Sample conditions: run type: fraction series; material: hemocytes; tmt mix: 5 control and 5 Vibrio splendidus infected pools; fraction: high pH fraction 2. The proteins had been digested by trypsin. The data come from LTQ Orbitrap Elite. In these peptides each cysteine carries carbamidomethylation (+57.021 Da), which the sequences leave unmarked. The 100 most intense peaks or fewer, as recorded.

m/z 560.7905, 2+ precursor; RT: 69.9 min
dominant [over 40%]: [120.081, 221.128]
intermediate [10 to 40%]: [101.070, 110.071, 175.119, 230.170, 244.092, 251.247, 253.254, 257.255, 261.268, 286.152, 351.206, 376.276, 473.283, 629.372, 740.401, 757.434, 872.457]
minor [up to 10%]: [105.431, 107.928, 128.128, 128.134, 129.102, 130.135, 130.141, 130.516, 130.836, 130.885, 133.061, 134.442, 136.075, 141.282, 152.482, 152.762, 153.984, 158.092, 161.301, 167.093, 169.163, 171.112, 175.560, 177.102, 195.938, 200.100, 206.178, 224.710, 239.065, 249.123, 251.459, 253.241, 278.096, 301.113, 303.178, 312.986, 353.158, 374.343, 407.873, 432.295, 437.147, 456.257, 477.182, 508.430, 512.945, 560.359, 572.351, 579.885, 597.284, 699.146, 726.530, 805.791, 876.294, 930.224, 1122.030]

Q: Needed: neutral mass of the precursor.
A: That works out to 1119.566 Da: (m/z − 1.00728) × 2.

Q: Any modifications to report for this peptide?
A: No, nothing to report.

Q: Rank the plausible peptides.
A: TFDQGVGLGAR
Match probability: 99%

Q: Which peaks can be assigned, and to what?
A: 101.070 immonium Q, 120.081 immonium F, 158.092 y1-NH3, 171.112 GL internal, 175.119 y1, 221.128 a2, 244.092 DQ internal, 249.123 b2, 286.152 y3-NH3, 301.113 DQG internal, 303.178 y3, 456.257 y5-NH3, 473.283 y5, 572.351 y6, 629.372 y7, 740.401 y8-NH3, 757.434 y8, 872.457 y9

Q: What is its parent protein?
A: Caspase 7 (MGAL_10B020689, A0A8B6CB06), residues 68 to 78.

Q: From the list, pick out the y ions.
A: y1, y3, y5, y6, y7, y8 and y9.